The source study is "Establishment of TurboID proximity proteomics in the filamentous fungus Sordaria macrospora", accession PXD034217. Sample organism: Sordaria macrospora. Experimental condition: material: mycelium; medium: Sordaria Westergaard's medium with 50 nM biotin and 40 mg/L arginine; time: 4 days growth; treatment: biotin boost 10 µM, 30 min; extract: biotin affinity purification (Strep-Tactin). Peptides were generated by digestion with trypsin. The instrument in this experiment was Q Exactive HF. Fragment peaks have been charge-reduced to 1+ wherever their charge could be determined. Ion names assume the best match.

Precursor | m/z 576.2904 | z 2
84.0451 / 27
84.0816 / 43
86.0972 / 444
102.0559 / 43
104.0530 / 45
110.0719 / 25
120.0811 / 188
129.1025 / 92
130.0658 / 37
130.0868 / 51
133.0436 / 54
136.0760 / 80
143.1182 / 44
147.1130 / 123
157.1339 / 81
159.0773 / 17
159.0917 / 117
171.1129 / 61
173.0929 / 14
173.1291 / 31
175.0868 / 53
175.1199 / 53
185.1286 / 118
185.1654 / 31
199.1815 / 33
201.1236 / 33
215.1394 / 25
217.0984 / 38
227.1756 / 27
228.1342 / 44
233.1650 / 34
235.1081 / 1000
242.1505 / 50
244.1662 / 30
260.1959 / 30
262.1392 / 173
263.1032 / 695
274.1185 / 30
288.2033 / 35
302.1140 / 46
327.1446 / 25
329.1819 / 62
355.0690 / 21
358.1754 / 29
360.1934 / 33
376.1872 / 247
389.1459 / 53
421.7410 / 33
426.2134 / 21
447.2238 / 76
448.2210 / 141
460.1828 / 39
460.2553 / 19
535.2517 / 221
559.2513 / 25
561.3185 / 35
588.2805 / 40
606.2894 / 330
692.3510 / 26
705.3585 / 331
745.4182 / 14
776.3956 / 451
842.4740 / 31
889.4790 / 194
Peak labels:
147.1130 y1+
262.1392 y2+
448.2210 y3+
535.2517 y4+
606.2894 y5+
705.3585 y6+
776.3956 y7+
889.4790 y8+
263.1032 b2+
376.1872 b3+
447.2238 b4+
129.1025 y1-H2O+
130.0868 y1-NH3+
588.2805 y5-H2O+
358.1754 b3-H2O+
235.1081 a2+
143.1182 int. AV-CO
157.1339 int. LA-CO
159.0773 int. AS
171.1129 int. AV
185.1286 int. LA
242.1505 int. AVA
274.1185 int. SW
302.1140 int. WD
329.1819 int. AVAS
389.1459 int. SWD
460.1828 int. ASWD
84.0816 imm K-NH3
86.0972 imm L/I
120.0811 imm F
159.0917 imm W
Best hit: DFLAVASWDK (prob. 99%)
PTMs: none
Chemical formula: C54H78N12O16
Monoisotopic mass: 1150.5659 Da
Precursor mass error: +0.3 ppm
Matched intensity: 84%
Cleavages seen: 8 of 9
Source protein: Poly(A)+ RNA export protein (SMACR_05598, A0A8S8ZHL0)
Location: 47-56
Taxon: Sordaria macrospora